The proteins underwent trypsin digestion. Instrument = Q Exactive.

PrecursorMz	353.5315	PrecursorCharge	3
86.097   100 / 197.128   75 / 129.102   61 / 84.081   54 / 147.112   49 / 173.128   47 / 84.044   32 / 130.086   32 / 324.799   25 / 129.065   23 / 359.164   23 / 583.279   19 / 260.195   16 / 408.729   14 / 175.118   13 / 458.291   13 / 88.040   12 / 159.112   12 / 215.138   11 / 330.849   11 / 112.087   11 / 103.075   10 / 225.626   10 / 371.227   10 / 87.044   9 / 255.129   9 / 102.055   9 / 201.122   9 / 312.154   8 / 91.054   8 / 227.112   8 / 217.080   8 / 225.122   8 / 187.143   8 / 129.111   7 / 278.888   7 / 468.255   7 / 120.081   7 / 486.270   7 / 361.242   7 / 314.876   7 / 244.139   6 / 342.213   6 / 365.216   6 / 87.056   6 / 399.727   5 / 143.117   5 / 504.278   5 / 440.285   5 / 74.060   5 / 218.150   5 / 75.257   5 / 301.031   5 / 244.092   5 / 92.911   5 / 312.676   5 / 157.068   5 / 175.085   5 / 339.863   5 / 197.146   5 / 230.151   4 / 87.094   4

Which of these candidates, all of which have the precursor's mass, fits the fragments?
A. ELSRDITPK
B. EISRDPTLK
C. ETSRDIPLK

Choose B, EISRDPTLK. b and y ions matched: 6 for A, 8 for B and 4 for C.

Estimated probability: 99%
Ion assignments: 147.112 is y(1) +K, 74.060 is y(1)++, 260.195 is y(2) +L, 361.242 is y(3) +T, 458.291 is y(4) +P, 365.216 is y(6)++ +RD, 408.729 is y(7)++ +S, 486.270 is b(4), 129.102 is y(1)-H2O, 130.086 is y(1)-NH3, 440.285 is y(4)-H2O, 399.727 is y(7)-H2O++, 225.122 is b(2)-H2O, 312.154 is b(3)-H2O, 468.255 is b(4)-H2O, 583.279 is b(5)-H2O, 102.055 is a(1), 215.138 is a(2), 359.164 is SRD internal, 84.044 is imm. E-H2O, 84.081 is imm. K-NH3, 86.097 is imm. L/I, 88.040 is imm. D, 112.087 is imm. R-NH3